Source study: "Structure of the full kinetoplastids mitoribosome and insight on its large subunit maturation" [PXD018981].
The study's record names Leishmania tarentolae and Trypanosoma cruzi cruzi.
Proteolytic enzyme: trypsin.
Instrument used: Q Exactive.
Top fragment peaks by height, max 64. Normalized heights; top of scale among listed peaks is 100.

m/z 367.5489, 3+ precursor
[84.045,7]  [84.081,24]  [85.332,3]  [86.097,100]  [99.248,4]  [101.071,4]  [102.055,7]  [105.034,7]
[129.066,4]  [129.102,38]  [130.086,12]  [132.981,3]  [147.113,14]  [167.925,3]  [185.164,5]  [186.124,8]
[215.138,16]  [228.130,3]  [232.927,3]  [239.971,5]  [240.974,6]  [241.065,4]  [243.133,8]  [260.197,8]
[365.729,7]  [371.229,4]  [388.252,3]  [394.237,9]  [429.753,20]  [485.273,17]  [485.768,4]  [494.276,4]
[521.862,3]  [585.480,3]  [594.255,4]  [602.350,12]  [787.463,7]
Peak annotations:
84.05	immonium E-H2O
84.08	immonium K-NH3
86.10	immonium L/I
101.07	immonium Q
102.06	immonium E
129.07	int(AG)
129.10	y1-H2O
130.09	y1-NH3
147.11	y1
186.12	int(GK)
215.14	a2
243.13	b2
260.20	y2
365.73	y6 2+
371.23	y3-NH3
388.25	y3
394.24	y7 2+
429.75	y8 2+
485.27	y9-H2O 2+
485.77	y9-NH3 2+
494.28	y9 2+
602.35	y5
787.46	y7
Proposed peptide: LEAGKDVQLK, 0.99
Modified residues: none | Elemental formula: C48H85N13O16 | Monoisotopic mass: 1099.6237 Da | Bonds covered: 8 of 9 | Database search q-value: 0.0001 | Neutral mass: 1099.625 Da | Order not shown by the fragments: D6-V7